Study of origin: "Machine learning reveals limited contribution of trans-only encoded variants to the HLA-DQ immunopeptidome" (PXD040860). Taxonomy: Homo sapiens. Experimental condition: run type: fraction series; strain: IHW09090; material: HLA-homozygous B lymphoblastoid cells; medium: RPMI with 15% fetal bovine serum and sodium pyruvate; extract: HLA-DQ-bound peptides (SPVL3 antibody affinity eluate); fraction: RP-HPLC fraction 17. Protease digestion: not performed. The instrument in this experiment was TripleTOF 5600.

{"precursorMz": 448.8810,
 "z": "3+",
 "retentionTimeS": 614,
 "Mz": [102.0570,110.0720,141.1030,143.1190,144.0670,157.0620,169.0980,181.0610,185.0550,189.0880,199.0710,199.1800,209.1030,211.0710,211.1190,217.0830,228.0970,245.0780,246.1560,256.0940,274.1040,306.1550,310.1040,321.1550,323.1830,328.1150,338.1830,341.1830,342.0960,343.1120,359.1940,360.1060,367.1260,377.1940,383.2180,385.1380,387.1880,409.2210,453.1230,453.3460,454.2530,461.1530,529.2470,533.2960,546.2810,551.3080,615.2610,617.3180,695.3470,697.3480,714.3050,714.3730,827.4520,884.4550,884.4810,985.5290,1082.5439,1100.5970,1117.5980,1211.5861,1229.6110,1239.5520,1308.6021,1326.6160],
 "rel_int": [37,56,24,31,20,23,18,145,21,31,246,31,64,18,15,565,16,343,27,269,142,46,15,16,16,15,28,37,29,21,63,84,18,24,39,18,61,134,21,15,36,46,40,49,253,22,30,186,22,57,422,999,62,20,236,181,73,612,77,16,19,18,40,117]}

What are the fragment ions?
ion	m/z
y2	338.1830
y3	409.2210
y4	546.2810
y5	617.3180
y6	714.3730
y7	827.4520
y8	884.4810
y9	985.5290
b2	245.0780
b3	360.1060
b4	461.1530
y2-17	321.1550
y6-17	697.3480
y10-18	1082.5439
y11-18	1211.5861
b3-18	342.0960
a2	217.0830
internal-PA-28	141.1030
internal-PA	169.0980
internal-AH	209.1030
internal-DTG-18	256.0940
internal-DTG	274.1040
internal-PAH	306.1550
internal-PAHA	377.1940
internal-DTGL	387.1880
internal-PAHAR	533.2960
imm(E)	102.0570
imm(H)	110.0720

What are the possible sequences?
1. DEDTGLPAHARY (0.99)